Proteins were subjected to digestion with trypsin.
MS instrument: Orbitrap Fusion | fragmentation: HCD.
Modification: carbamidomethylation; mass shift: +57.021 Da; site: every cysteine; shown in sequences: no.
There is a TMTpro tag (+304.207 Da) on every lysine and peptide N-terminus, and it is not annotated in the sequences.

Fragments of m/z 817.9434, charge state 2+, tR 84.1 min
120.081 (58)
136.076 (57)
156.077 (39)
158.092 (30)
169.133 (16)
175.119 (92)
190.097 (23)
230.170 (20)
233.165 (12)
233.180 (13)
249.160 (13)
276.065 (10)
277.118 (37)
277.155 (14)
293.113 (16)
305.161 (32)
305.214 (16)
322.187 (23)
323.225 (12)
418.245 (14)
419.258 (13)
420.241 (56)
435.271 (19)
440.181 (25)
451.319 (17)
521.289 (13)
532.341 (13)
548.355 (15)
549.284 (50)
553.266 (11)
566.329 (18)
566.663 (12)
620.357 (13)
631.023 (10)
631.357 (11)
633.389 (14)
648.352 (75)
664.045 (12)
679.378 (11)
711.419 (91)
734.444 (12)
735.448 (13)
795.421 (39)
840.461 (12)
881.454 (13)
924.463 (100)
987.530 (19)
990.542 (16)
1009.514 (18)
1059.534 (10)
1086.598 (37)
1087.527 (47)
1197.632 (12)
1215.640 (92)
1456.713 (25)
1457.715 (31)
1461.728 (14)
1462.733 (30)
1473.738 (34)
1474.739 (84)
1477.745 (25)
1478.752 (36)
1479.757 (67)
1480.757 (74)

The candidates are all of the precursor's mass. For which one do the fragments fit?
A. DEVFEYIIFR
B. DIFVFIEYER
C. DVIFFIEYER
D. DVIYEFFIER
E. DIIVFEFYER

Answer: A (DEVFEYIIFR). Matching the b and y ions to the spectrum gives 15 for A, 3 for B, 3 for C, 3 for D and 3 for E.

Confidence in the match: confident, 99%
Annotation:
m/z 120.081: Imm-F
m/z 136.076: Imm-Y
m/z 158.092: y1-NH3
m/z 175.119: y1
m/z 249.160: int(YI-CO)
m/z 277.118: int(FE)
m/z 277.155: int(YI)
m/z 293.113: int(EY)
m/z 305.161: y2-NH3
m/z 305.214: cleaved tag
m/z 322.187: y2
m/z 418.245: y3-NH3
m/z 420.241: b1
m/z 435.271: y3
m/z 440.181: int(FEY)
m/z 521.289: a2
m/z 548.355: y4
m/z 549.284: b2
m/z 553.266: int(FEYI)
m/z 620.357: a3
m/z 648.352: b3
m/z 711.419: y5
m/z 795.421: b4
m/z 840.461: y6
m/z 924.463: b5
m/z 987.530: y7
m/z 1059.534: a6
m/z 1086.598: y8
m/z 1087.527: b6
m/z 1197.632: y9-H2O
m/z 1215.640: y9